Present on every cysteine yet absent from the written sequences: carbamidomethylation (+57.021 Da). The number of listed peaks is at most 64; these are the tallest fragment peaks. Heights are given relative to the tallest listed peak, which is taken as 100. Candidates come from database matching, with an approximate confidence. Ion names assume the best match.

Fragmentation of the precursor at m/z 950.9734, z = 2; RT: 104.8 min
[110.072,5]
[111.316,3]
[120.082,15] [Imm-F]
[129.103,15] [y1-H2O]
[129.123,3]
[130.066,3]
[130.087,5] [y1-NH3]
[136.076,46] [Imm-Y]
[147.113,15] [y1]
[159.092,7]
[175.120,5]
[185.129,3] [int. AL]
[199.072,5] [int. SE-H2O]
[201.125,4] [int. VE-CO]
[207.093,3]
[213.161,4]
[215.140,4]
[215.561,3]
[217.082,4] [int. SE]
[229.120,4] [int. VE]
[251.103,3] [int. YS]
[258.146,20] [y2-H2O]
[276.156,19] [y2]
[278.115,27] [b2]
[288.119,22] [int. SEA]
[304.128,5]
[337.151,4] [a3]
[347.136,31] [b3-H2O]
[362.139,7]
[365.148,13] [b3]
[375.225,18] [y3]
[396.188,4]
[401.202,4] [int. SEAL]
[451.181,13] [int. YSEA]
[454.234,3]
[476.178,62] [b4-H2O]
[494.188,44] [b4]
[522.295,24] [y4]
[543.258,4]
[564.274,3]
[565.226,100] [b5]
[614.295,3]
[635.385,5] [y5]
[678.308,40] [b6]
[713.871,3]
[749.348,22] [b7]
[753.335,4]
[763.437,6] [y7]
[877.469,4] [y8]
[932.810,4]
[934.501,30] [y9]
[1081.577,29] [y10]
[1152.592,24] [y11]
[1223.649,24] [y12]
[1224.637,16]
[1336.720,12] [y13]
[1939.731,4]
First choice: [+43.0058]-AYSEALAAFGNGALFVEK (near certain)
Formula: C87H129N21O27; Calculated monoisotopic mass: 1899.9367 Da; Precursor mass error: -2.3 ppm; Explained intensity: 88%; Bond coverage: 15 of 17; Precursor neutral mass: 1899.932 Da

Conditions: The sample was taken from Homo sapiens. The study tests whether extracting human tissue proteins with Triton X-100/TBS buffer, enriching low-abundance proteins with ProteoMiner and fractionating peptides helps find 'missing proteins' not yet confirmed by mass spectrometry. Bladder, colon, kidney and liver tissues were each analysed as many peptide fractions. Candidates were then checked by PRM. The sample: material: kidney tissue; method: LC-MS/MS, Q Exactive HF. Enzyme: trypsin. The peptide ions were fragmented by HCD.